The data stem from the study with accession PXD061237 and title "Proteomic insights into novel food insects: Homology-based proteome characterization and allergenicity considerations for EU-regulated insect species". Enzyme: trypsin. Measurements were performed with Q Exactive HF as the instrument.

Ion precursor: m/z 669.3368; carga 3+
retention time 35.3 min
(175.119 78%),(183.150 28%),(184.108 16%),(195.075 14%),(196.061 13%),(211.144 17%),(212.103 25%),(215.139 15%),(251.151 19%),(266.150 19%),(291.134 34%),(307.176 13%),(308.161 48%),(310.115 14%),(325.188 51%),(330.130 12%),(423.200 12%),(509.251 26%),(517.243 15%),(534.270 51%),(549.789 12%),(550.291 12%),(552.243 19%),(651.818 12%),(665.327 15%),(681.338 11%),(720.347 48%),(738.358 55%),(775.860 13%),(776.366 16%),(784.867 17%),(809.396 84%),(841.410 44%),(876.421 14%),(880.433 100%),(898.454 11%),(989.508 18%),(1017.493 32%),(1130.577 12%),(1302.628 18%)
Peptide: NPILEHGDLHAAGFPFDR
Estimated confidence: near certain, 99%
Elemental formula: C91H132N26O26; Calculated monoisotopic mass: 2004.9806 Da; Error: +4.0 ppm; Share of listed intensity explained: 86%; Cleavages seen: 13 of 17; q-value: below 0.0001; Observed mass: 2004.989 Da
Matched peaks:
175.119 → y1
183.150 → int(PI-CO)
184.108 → a2
195.075 → b2-NH3
211.144 → int(PI)
212.103 → b2
251.151 → int(LH)
307.176 → b3-H2O
308.161 → b3-NH3
310.115 → int(HGD)
325.188 → b3
423.200 → int(HGDL)
509.251 → y9(2+)
517.243 → y4-NH3
534.270 → y4
550.291 → b5-NH3
651.818 → y12(2+)
681.338 → y5
720.347 → y13(2+)
738.358 → y6
775.860 → y14-H2O(2+)
776.366 → y14-H2O(2+) iso1
784.867 → y14(2+)
809.396 → y7
841.410 → y15(2+)
876.421 → b8
880.433 → y8
989.508 → b9
1017.493 → y9
1130.577 → y10
1302.628 → y12